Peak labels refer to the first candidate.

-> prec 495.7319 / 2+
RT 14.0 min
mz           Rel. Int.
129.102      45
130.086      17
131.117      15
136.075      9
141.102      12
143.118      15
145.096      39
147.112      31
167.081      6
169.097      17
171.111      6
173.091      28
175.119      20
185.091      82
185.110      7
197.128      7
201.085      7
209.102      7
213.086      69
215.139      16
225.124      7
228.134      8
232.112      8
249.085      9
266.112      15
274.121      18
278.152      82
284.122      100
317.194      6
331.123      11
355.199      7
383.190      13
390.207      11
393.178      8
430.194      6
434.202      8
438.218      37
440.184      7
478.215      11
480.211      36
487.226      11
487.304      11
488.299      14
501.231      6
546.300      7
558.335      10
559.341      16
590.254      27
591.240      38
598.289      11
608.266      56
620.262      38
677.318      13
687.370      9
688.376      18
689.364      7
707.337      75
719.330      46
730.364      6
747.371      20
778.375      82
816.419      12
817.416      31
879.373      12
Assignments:
y1 147.112
y2 278.152
y3 393.178
y4 480.211
y5 608.266
y6 707.337
y7 778.375
y8(2+) 438.218
b2 213.086
b3 284.122
b4 383.190
y1-18 129.102
y1-17 130.086
y5-18 590.254
y5-17 591.240
b3-18 266.112
a2 185.091
int. PA-28 141.102
int. AV-28 143.118
int. PA 169.097
int. AV 171.111
int. VQ 228.134
int. QSD 331.123
int. VQSD 430.194
Suggested sequence: DPAVQSDMK (confidence 99%)
Mods: none
Elemental formula: C40H67N11O16S
Error: +0.5 ppm
Explained intensity: 62%
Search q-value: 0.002
Termini: one end was not made by the enzyme
Residues the ladder does not order: none

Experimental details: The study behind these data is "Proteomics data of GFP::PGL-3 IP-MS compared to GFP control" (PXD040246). This one is from Caenorhabditis elegans. Recorded for this sample: material: embryos; treatment: heat stress (26 °C); extract: GFP-Trap immunoprecipitation. Digestion of the proteins employed trypsin. For these measurements the instrument was Orbitrap Exploris 480 and fragmentation was done by HCD.